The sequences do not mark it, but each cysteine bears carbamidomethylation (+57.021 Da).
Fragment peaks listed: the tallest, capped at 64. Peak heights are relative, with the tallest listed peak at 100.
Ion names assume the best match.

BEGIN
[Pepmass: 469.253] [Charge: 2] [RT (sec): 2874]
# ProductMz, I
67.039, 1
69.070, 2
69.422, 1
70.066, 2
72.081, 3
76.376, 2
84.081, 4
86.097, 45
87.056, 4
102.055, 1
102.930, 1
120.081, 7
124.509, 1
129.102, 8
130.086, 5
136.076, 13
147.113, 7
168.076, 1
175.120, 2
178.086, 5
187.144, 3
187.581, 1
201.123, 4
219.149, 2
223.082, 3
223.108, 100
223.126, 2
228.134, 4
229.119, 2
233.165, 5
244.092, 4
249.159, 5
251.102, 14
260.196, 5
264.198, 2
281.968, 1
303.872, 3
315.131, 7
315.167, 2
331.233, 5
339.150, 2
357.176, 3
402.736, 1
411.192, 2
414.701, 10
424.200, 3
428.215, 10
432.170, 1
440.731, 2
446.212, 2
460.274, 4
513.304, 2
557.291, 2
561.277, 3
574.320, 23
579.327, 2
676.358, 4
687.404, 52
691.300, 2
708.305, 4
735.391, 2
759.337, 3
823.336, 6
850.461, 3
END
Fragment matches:
| m/z | ion |
|---|---|
| 147.113 | y1 +K |
| 260.196 | y2 +L |
| 331.233 | y3 +A |
| 460.274 | y4 +E |
| 574.320 | y5 +N |
| 687.404 | y6 +I |
| 850.461 | y7 +Y |
| 251.102 | b2 +SY |
| 129.102 | y1-H2O |
| 130.086 | y1-NH3 |
| 557.291 | y5-NH3 |
| 223.108 | a2 |
| 228.134 | internal IN |
| 244.092 | internal NE |
| 315.131 | internal NEA |
| 357.176 | internal INE |
| 428.215 | internal INEA |
| 84.081 | immonium K-NH3 |
| 86.097 | immonium L/I |
| 87.056 | immonium N |
| 102.055 | immonium E |
| 136.076 | immonium Y |
Plausible peptides:
1) SYINEALK (very strong, 99%)
Modified residues: none
Share of listed intensity explained: 74%
Backbone bonds with an ion: 7 of 7
Stretches of unproven order: none

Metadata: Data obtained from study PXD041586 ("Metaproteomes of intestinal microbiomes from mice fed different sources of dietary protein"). Experimental condition: strain: C57BL/6J; material: feces; treatment: 20% casein protein diet. Peptides were generated by digestion with trypsin. Spectra were recorded on Q Exactive HF using HCD fragmentation.